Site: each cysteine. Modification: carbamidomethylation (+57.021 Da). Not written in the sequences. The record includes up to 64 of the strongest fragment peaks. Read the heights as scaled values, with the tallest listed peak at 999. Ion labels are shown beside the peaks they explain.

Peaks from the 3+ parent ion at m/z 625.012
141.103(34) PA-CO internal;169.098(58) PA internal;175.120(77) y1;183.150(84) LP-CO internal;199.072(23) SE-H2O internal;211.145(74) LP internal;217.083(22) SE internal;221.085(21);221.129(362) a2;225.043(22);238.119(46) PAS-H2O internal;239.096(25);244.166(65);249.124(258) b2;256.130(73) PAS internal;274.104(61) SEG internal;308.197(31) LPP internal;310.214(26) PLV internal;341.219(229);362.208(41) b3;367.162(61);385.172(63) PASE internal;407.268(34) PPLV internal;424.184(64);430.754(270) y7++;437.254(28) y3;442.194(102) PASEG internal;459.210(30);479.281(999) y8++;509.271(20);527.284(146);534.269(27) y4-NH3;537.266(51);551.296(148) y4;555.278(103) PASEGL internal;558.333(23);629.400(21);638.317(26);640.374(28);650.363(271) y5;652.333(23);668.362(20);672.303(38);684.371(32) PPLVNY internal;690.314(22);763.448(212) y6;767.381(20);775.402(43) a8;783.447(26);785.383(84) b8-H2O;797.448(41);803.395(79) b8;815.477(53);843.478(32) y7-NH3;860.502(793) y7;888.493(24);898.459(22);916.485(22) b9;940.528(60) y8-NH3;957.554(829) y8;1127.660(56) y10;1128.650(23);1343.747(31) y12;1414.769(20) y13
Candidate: TFLPASEGLPPLVNYVR
Posterior probability: 99%
Other possibilities: none close
Modifications: none
Monoisotopic mass: 1872.0145 Da
Explained intensity: 83%
Backbone bonds with an ion: 13 of 16
Source protein: Coatomer subunit alpha (FUG_LOCUS562621, A0A4U9ET50)
Taxon: Gibberella zeae
Neutral mass: 1872.014 Da

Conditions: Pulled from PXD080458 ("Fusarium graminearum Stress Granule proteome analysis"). The sample originates from Fusarium graminearum. The study characterises heat shock-induced stress granule-like structures in the wheat pathogen Fusarium graminearum, using purification followed by RNA-seq and proteomics. Proteins in the stress granule-enriched fraction were compared with whole-cell lysate under heat shock to find putative stress granule components, such as the mRNA export factor FgYra1. The sample: extract: stress granule-enriched fraction. Digestion enzyme: trypsin. Instrument: Q Exactive.